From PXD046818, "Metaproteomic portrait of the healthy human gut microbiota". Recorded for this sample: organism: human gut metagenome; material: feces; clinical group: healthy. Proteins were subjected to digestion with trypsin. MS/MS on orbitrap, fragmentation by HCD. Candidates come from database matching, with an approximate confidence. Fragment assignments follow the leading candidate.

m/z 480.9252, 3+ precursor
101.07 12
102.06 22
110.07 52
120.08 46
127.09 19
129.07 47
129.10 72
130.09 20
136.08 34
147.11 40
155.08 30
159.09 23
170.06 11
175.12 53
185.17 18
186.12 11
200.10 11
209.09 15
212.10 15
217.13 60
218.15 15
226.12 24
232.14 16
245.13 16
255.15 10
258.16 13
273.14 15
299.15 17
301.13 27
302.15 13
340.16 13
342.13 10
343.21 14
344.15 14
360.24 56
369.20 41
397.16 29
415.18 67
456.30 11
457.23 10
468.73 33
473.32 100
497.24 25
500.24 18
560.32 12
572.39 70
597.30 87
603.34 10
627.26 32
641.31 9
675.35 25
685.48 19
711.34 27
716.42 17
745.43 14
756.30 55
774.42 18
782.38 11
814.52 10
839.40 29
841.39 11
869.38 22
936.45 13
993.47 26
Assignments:
ion	m/z
immonium E	102.06
immonium H	110.07
immonium Y	136.08
y1	175.12
a2	273.14
b2	301.13
PDE internal	342.13
y3-NH3	343.21
y3	360.24
b3-H2O	397.16
b3	415.18
y4-NH3	456.30
DELV internal	457.23
y4	473.32
y5	572.39
b5	627.26
y6	685.48
b6	756.30
y7	814.52
a7	841.39
b7	869.38
Interpretation: HYNPDELVLGKR
Confidence in the match: 80%
Not ruled out: HYNPDEIVLGKR [20%]
Mass alone cannot separate the I and L versions.
Precursor neutral mass: 1439.754 Da
Probably mixed in: AGAPFGPGANPMHGR (3+, m/z 479.57): b2 129.07, b3 200.10, y2 232.14, y3 369.20, y4 500.24, y5 597.30, y6 711.34, y7 782.38, y8 839.40, y9 936.45, y10 993.47